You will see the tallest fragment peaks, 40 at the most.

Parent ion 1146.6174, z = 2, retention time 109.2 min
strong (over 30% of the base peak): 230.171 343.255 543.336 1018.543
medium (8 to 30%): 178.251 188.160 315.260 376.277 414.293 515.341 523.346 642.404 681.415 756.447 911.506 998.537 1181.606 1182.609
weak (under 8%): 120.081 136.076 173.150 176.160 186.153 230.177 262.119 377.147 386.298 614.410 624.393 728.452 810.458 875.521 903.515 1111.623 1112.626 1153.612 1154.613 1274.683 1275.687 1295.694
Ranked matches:
* (tmt)-IAEVNFDYISTEGTFK(tmt) (confidence 99%)
Modified residues: a TMT 6/10/11-plex tag on the N-terminus and a TMT 6/10/11-plex tag on K16; Formula: C100[13C]8H164N20[15N]2O32; Monoisotopic mass: 2291.2091 Da; Error: +4.9 ppm; Share of listed intensity explained: 92%; Backbone bonds with an ion: 15 of 15; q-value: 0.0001; Species: Desulfitobacterium hafniense; Neutral mass: 2291.220 Da
Peaks accounted for: y1 at 376.277 | y2 at 523.346 | y3 at 624.393 | y4 at 681.415 | y5 at 810.458 | y6 at 911.506 | y7 at 998.537 | y8 at 1111.623 | y9 at 1274.683 | b1 at 343.255 | b2 at 414.293 | b3 at 543.336 | b4 at 642.404 | b5 at 756.447 | b6 at 903.515 | b7 at 1018.543 | b8 at 1181.606 | a1 at 315.260 | a2 at 386.298 | a3 at 515.341 | a4 at 614.410 | a5 at 728.452 | a6 at 875.521 | a8 at 1153.612 | int NF at 262.119 | int NFD at 377.147 | imm F at 120.081 | imm Y at 136.076 | cleaved tag at 230.171 | y8 M+1 at 1112.626 | a8 M+1 at 1154.613 | b8 M+1 at 1182.609 | y9 M+1 at 1275.687

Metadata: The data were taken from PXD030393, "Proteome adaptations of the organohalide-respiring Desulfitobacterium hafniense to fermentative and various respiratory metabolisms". The sample was taken from Desulfitobacterium hafniense DCB-2. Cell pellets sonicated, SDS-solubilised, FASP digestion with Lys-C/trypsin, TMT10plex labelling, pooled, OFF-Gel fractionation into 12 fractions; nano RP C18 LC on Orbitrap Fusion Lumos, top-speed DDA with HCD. Experimental condition: strain: DCB-2; material: cells; extract: OFF-Gel peptide fraction; fraction: 01. Proteins were digested with trypsin. Instrument: Orbitrap Fusion Lumos (fragmentation by HCD).